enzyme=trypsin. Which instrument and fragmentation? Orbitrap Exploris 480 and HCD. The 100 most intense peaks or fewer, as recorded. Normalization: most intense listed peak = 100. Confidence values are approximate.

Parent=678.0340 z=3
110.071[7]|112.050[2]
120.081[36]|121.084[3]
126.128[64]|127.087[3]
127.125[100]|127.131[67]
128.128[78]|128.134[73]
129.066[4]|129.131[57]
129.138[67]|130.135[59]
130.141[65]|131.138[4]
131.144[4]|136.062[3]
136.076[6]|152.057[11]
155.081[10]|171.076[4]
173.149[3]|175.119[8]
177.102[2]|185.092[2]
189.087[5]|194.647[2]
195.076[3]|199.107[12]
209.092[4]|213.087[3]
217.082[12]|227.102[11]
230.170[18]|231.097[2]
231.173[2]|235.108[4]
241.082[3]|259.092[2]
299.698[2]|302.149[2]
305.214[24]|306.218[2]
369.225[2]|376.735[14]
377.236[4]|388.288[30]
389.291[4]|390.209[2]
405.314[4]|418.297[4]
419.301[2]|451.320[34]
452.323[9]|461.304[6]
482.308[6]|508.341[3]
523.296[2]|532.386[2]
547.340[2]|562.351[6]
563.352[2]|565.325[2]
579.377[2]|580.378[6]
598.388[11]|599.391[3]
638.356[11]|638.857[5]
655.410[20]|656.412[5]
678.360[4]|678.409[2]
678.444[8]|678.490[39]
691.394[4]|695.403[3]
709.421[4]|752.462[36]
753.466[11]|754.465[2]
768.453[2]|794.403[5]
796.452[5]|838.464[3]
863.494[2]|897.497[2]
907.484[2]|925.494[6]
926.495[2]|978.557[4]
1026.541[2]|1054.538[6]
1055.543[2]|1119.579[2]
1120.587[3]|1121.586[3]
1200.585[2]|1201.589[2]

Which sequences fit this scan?
  TDFK[TMTpro]EEPEPGFK[TMTpro] (prob. 0.99)

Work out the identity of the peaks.
120.081 -> Imm-F, 121.084 -> Imm-F isotope, 126.128 -> tag reporter, 127.125 -> tag reporter, 127.131 -> tag reporter, 128.128 -> tag reporter, 128.134 -> tag reporter, 129.131 -> tag reporter, 129.138 -> tag reporter, 130.135 -> tag reporter, 130.141 -> tag reporter, 131.138 -> tag reporter, 131.144 -> tag reporter, 189.087 -> a2, 217.082 -> b2, 299.698 -> y2 2+, 302.149 -> int(PGF), 305.214 -> tag ion, 306.218 -> tag ion isotope, 376.735 -> y4 2+, 377.236 -> y4 2+ isotope, 451.320 -> y1, 452.323 -> y1 isotope, 580.378 -> y2-H2O, 598.388 -> y2, 599.391 -> y2 isotope, 655.410 -> y3, 656.412 -> y3 isotope, 691.394 -> int(K[TMTpro]EE), 695.403 -> int(DFK[TMTpro]), 709.421 -> int(FK[TMTpro]E), 752.462 -> y4, 753.466 -> y4 isotope, 754.465 -> y4 2nd isotope, 768.453 -> a4, 796.452 -> b4, 838.464 -> int(FK[TMTpro]EE), 863.494 -> y5-H2O, 897.497 -> a5, 907.484 -> b5-H2O, 925.494 -> b5, 926.495 -> b5 isotope, 978.557 -> y6, 1026.541 -> a6, 1054.538 -> b6, 1055.543 -> b6 isotope

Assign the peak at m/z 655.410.
The peak at m/z 655.410 belongs to y3, i.e. the last 3 residues (GFK), charge 1+.